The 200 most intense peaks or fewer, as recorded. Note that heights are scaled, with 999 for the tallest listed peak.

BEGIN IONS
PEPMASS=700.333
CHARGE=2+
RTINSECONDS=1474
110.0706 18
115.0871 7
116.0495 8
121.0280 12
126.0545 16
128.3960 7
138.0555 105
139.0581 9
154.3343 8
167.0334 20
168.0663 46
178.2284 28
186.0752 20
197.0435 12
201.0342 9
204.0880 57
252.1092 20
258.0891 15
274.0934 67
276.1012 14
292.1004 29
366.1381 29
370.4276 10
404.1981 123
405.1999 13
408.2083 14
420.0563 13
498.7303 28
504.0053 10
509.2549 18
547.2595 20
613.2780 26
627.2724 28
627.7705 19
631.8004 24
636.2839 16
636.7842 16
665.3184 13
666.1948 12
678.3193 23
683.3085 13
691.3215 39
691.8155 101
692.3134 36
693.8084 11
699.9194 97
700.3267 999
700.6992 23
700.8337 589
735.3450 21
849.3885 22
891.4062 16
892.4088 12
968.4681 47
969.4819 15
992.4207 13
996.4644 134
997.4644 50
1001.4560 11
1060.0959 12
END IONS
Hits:
* HNRTPENFPC[+57.0215]K, almost certain, 99%
Mods: carbamidomethylation on C10 | Elemental formula: C59H90N20O18S | Intensity explained: 75% | Bonds covered: 9 of 10 | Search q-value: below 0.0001 | Protein: Plasminogen (Plg, P20918) | Position in protein: 307-317 | Protein's organism: Mus musculus | Precursor neutral mass: 1398.651 Da | Residues whose order the peaks leave open: P5-E6
Ion assignments: 404.1981 is y3, 665.3184 is y5, 891.4062 is y7, 631.8004 is y10 2+, 252.1092 is b2, 408.2083 is b3, 509.2549 is b4, 735.3450 is b6, 849.3885 is b7, 996.4644 is b8, 498.7303 is b8 2+, 547.2595 is b9 2+, 627.2724 is b10 2+, 968.4681 is a8, 691.3215 is parent-H2O 2+, 691.8155 is parent-NH3 2+, 700.3267 is parent 2+, 258.0891 is internal-PC[+57.0215], 110.0706 is imm(H), 405.1999 is y3 iso1, 627.7705 is b10 2+ iso1, 692.3134 is parent-NH3 2+ iso1, 700.8337 is parent 2+ iso1, 892.4088 is y7 iso1, 997.4644 is b8 iso1

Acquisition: Sample from Mus musculus. Sample conditions: strain: MIN6; material: small extracellular vesicles from beta cells; treatment: pro-inflammatory cytokines. Digest: trypsin. Peptides were fragmented with HCD and the spectra were recorded on Orbitrap Fusion Lumos.